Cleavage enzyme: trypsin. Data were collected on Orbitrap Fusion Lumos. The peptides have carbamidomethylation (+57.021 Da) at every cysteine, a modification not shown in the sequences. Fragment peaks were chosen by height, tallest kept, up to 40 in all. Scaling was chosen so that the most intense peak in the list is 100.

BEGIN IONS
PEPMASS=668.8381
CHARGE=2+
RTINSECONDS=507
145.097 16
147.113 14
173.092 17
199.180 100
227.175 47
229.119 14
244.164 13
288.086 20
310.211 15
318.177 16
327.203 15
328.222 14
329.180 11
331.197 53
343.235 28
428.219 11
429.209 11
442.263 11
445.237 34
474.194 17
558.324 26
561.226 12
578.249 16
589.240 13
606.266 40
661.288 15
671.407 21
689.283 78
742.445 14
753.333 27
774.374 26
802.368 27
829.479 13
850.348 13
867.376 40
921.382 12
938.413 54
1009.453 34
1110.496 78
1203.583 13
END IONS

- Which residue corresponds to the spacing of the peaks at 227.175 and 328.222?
  The observed gap, 101.047, agrees with the residue mass of threonine (T), 101.048.

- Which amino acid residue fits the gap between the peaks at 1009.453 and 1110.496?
  The step is 101.043; threonine (T) has residue mass 101.048 and matches it.

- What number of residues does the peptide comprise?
  Number of residues: 12.

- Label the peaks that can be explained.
  y1+ +K (147.113); y3+ +NG (318.177); y5+ +CQ (606.266); y6+ +F (753.333); y7+ +N (867.376); y8+ +A (938.413); y9+ +A (1009.453); y10+ +T (1110.496); b2+ +LI (227.175); b3+ +T (328.222); y4-NH3+ (429.209); y5-NH3+ (589.240); y7-NH3+ (850.348); y8-NH3+ (921.382); b3-H2O+ (310.211); a2+ (199.180); internal-TA-CO (145.097); internal-TA (173.092)

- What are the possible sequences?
  LITAANFCQNGK [0.99]

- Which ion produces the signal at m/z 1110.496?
  mz=1110.496; ion=y10+; description=the last 10 residues (TAANFCQNGK), charge 1+

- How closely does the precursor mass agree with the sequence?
  From the calculated m/z, 668.8375, an error of +0.8 ppm follows.